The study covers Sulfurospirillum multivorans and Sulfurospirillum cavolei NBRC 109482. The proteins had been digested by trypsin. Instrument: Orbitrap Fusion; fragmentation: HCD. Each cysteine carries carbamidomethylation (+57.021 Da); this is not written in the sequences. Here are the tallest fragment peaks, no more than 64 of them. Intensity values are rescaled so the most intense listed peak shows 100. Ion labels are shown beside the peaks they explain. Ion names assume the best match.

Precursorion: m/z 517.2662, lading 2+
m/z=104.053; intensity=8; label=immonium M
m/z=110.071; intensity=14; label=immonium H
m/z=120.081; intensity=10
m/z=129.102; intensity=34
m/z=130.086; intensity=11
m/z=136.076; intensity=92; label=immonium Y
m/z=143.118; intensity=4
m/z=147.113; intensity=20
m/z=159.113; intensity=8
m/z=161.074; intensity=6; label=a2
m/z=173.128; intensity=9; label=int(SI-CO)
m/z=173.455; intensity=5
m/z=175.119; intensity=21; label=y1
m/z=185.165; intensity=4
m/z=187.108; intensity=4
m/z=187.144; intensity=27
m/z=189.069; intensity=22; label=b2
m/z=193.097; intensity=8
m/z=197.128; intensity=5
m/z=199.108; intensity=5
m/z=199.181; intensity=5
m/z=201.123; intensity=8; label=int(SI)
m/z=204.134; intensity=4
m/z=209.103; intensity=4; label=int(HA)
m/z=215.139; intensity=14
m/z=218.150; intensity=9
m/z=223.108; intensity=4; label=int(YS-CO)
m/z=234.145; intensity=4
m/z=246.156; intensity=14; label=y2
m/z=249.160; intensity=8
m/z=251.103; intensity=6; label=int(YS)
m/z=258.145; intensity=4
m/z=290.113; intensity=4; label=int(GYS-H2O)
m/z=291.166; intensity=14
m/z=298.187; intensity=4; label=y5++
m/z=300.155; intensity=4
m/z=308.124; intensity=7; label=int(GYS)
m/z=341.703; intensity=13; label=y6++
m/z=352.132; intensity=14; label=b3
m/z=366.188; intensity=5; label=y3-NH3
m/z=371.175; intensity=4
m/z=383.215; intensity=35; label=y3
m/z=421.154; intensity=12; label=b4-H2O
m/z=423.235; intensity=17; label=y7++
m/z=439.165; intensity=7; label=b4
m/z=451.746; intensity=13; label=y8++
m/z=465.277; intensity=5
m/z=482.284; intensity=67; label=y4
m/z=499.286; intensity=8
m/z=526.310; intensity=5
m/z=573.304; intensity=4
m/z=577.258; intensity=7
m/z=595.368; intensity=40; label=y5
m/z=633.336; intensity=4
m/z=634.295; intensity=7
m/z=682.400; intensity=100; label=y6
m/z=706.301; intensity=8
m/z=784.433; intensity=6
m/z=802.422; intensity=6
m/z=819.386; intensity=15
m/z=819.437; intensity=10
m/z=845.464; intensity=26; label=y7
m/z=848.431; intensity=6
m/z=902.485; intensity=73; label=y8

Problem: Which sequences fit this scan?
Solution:
  MGYSIVHAR (confident, 99%)